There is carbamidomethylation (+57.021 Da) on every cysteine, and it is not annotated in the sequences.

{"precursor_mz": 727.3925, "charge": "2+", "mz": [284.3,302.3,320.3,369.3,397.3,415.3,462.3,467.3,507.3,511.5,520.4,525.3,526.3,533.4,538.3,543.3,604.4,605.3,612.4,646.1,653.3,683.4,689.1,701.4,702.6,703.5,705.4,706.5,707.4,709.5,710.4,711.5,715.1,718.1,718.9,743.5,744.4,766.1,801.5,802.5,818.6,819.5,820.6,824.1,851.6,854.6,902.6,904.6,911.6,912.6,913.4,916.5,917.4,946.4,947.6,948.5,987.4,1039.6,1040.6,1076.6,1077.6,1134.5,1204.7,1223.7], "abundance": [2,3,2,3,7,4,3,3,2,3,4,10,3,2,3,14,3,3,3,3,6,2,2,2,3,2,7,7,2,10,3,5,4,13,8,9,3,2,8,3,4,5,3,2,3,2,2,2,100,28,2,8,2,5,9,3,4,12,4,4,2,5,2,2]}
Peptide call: ETALQPAPALTWR
Assignment confidence: 0.99
Other contenders: none
PTMs: none
Elemental formula: C66H104N18O19
Theoretical neutral mass: 1452.7725 Da
Bond coverage: 6 of 12
Source protein: Lysosomal alpha-glucosidase (CGI_10009967, K1PC20)
Precursor neutral mass: 1452.770 Da
Residues the ladder does not order: E1-T2, P6-A7, P8-L10, T11-R13
Interpreted peaks: b3-H2O = 284.3, b3 = 302.3, b4-H2O = 397.3, b4 = 415.3, y3 = 462.3, b5-H2O = 525.3, b5 = 543.3, a7 = 683.4, b7 = 711.5, parent-H2O 2+ = 718.1, y6 = 743.5, y6 13C = 744.4, y8 = 911.6, y8 13C = 912.6, y9 = 1039.6, y9 13C = 1040.6, b11-NH3 = 1076.6, b11-NH3 13C = 1077.6, y11 = 1223.7

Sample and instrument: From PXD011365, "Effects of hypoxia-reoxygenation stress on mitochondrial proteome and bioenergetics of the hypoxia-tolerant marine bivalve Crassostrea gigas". Species of origin: Magallana gigas. Conditions of this sample: material: gill mitochondria; extract: phosphoprotein-enriched mitochondrial proteins. The peptides come from proteins digested with trypsin. Low-resolution MS/MS; allow 0.5 m/z on fragment masses.